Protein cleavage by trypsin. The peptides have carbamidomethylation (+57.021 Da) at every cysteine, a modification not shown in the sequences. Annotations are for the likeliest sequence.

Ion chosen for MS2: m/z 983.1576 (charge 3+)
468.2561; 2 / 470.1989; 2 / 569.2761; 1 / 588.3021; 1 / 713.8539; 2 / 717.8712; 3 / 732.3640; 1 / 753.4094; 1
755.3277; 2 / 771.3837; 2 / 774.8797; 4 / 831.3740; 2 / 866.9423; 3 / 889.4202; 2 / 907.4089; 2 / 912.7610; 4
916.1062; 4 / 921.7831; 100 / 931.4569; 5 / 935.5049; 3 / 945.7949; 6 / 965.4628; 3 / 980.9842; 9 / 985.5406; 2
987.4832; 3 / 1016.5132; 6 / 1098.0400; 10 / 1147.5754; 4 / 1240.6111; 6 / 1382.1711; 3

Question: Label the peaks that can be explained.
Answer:
588.30: y5
935.50: y8
717.87: y12++
774.88: y13++
866.94: y14++
931.46: y15++
980.98: y16++
1016.51: y17++
1098.04: y18++
1147.58: y19++
1240.61: y21++
1382.17: y23++
921.78: y23+++
468.26: b4
987.48: b9
470.20: int PWGE

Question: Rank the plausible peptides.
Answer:
#1 LAPWGEVYAVEK(prop)NPESWPHIVENAR [fairly confident]